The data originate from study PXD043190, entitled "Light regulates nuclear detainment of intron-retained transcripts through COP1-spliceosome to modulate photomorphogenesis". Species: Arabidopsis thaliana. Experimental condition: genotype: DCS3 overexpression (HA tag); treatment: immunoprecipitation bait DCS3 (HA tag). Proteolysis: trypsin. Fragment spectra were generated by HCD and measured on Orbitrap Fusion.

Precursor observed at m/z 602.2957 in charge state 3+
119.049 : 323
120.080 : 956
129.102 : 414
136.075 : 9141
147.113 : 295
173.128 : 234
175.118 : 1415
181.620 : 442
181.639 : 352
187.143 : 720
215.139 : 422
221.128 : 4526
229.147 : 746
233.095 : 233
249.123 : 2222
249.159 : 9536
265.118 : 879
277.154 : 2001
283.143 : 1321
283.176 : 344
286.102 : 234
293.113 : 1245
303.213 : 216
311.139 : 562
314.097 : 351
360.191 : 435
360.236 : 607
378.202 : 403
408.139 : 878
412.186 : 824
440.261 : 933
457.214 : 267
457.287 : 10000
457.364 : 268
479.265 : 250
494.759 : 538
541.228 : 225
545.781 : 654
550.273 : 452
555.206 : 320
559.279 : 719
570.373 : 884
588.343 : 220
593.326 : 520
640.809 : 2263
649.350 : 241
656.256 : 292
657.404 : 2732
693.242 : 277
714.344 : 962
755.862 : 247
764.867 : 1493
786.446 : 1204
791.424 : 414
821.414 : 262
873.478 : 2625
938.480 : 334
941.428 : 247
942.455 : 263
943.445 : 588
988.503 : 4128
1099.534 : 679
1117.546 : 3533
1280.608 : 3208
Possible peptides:
1. YITFYEDSESIPGKR: confident, 99%
Molecular formula: C82H121N19O27
Calculated mass: 1803.8679 Da
Error: -1.5 ppm
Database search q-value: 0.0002
Neutral mass: 1803.865 Da
Order not fixed by the main ion series: none
Marked peaks:
120.08,Imm-F
136.08,Imm-Y
175.12,y1
187.14,internal IT-CO
215.14,internal IT
221.13,internal TF-CO
229.15,y4++
249.12,internal TF
249.16,a2
265.12,internal YE-CO
277.15,b2
283.14,internal FY-CO
283.18,internal PGK
293.11,internal YE
303.21,y2
311.14,internal FY
360.19,b3-H2O
360.24,y3
378.20,b3
408.14,internal YED
412.19,internal TFY
440.26,y4-NH3
457.29,y4
494.76,y9++
541.23,internal TFYE
550.27,y10-H2O++
555.21,internal FYED
559.28,y10++
570.37,y5
640.81,y11++
657.40,y6
714.34,y12++
755.86,y13-H2O++
764.87,y13++
786.45,y7
821.41,y14++
873.48,y8
988.50,y9
1099.53,y10-H2O
1117.55,y10
1280.61,y11